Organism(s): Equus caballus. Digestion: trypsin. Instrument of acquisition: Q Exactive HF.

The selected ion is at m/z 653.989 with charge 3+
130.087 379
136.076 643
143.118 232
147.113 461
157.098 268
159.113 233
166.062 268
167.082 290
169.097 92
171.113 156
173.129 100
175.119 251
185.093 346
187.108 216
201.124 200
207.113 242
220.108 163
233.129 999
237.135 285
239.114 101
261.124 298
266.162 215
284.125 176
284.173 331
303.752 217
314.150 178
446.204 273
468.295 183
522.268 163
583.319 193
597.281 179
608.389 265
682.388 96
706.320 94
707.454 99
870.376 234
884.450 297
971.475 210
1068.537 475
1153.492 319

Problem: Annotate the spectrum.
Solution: [(130.087, "y1-NH3"), (136.076, "imm Y"), (147.113, "y1"), (159.113, "a2"), (169.097, "b2-H2O"), (187.108, "b2"), (266.162, "y2-H2O"), (284.173, "y2"), (446.204, "int(PSFN)"), (468.295, "y4"), (583.319, "y5"), (682.388, "y6"), (706.320, "int(PYPSFN)"), (884.450, "y8"), (971.475, "y9"), (1068.537, "y10")]

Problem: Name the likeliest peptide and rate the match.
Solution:
#1 VSPYPSFNPSSDVDALHK 99%

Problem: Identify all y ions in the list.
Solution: y1, y2, y4, y5, y6, y8, y9 and y10.